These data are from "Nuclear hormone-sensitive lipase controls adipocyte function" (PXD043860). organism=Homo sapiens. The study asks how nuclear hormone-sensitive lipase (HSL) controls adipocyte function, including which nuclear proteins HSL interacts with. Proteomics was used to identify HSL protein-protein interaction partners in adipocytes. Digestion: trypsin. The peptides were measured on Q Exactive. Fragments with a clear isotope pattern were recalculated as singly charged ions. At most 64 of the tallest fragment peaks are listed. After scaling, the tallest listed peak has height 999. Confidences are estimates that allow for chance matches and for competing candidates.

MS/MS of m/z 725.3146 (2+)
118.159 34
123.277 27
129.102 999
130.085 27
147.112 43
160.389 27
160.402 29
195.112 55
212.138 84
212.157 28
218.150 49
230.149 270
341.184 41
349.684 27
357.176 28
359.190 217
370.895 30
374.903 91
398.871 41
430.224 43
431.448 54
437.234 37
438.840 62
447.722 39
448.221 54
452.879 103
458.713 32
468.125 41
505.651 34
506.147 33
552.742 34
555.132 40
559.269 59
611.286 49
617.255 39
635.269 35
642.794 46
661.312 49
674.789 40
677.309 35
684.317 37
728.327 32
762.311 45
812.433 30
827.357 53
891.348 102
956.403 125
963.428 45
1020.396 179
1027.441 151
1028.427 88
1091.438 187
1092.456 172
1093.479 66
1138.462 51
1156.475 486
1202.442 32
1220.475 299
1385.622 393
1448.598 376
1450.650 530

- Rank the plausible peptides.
  TKEAEESYM[Oxidation]M[Oxidation]AK
Confidence: almost certain, 99%

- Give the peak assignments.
  129.102,y1-H2O
1156.475,y10-CH4SO
1220.475,y10
230.149,b2
359.190,b3
1091.438,y9
1020.396,y8
1027.441,y9-CH4SO
956.403,y8-CH4SO
891.348,y7
212.138,b2-H2O
559.269,b5
448.221,y4-CH4SO
827.357,y7-CH4SO
611.286,y5-CH4SO
218.150,y2
642.794,y11-CH4SO^2+
762.311,y6
147.112,y1
430.224,b4
341.184,b3-H2O
674.789,y11^2+
130.085,y1-NH3

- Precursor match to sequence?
  A theoretical m/z of 725.3154 puts the error at -1.2 ppm.

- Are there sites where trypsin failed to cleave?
  Yes, 1: after K2.